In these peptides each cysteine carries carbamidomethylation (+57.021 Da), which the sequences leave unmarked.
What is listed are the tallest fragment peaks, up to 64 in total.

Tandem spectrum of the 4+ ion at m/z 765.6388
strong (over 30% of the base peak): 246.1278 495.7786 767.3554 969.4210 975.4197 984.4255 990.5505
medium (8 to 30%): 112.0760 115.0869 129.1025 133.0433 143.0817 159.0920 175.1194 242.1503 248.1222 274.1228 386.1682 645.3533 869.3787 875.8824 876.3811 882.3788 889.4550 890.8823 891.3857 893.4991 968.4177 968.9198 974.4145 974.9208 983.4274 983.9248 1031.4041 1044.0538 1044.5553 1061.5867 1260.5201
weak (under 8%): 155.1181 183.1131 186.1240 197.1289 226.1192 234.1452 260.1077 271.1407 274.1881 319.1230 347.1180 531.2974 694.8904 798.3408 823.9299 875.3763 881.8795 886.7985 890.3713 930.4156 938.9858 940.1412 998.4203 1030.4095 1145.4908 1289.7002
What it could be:
* AAVCWEAGKPLVMEEVEVAPPQKHEVR (0.99)
Modifications: only the fixed ones; Molecular formula: C135H215N37O40S2; Precursor mass error: -3.5 ppm; Share of listed intensity explained: 29%; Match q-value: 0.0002; Neutral mass: 3058.526 Da
Identified fragments: 115.0869 -> a2, 133.0433 -> imm. C(cam), 143.0817 -> b2, 159.0920 -> imm. W, 175.1194 -> y1, 242.1503 -> b3, 274.1881 -> y2, 495.7786 -> y8^2, 531.2974 -> y9^2, 645.3533 -> y11^2, 694.8904 -> y12^2, 823.9299 -> y14^2, 886.7985 -> y23^3, 889.4550 -> y15^2, 893.4991 -> y7, 938.9858 -> y16^2, 940.1412 -> y24^3, 990.5505 -> y8, 1044.0538 -> y18^2, 1044.5553 -> y9-NH3, 1061.5867 -> y9, 1289.7002 -> y11

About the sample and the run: Sample conditions: organism: Brassica napus; material: rapeseed protein isolate; extract: alkaline extraction, acid precipitation, soluble at pH 7.2, ultrafiltration 3 kDa. Digestion was done with trypsin. Acquisition details: instrument Orbitrap Exploris 480, fragmentation HCD.